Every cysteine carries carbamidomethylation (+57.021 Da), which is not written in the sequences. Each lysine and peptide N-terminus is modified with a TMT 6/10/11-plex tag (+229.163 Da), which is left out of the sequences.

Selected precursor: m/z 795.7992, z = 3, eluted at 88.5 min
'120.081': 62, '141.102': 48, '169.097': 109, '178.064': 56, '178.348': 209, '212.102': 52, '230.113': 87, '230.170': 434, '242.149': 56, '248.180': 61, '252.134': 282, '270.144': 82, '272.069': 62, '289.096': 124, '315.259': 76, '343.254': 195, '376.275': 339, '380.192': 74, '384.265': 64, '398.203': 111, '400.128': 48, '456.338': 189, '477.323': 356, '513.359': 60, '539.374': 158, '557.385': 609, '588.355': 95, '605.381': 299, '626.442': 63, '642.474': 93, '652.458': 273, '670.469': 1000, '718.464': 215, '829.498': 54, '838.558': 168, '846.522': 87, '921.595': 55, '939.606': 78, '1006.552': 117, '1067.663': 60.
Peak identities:
y1 +K 376.275
y2 +T 477.323
y3 +Q 605.381
y4 +L 718.464
y5 +Q 846.522
y6 +C 1006.552
b1 +I 343.254
b2 +I 456.338
b3 +T 557.385
b4 +I 670.469
b6 +PA 838.558
b7 +T 939.606
b8 +Q 1067.663
y3-17 588.355
y5-17 829.498
b3-18 539.374
b4-18 652.458
b7-18 921.595
a1 315.259
a4 642.474
int PA-28 141.102
int PA 169.097
int TQ-18 212.102
int TQ 230.113
int QL 242.149
int PAT-18 252.134
int PAT 270.144
int QC 289.096
int PATQ 398.203
intact tag 230.170
ID: IITIPATQLAQCQLQTK (near certain, 99%)
Molecular formula: C100[13C]8H187N25[15N]2O30S
Calculated mass: 2384.3867 Da
Mass error: -4.6 ppm
Matched intensity: 89%
Backbone bonds with an ion: 13 of 16
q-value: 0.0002
Protein: ETS-related transcription factor Elf-2 (ELF2, Q15723)
Location: 459-475
Taxon: Homo sapiens
Observed mass: 2384.376 Da
Stretches of unproven order: P5-A6, L9-Q11

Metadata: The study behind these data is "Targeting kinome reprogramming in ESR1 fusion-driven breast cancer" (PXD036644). The study covers Homo sapiens and Mus musculus. Recorded for this sample: material: patient-derived xenograft tumor; clinical group: ER-positive breast cancer; fraction: 04. Proteins were digested with trypsin. The peptide ions were fragmented by HCD; the mass spectrometer was LTQ Orbitrap.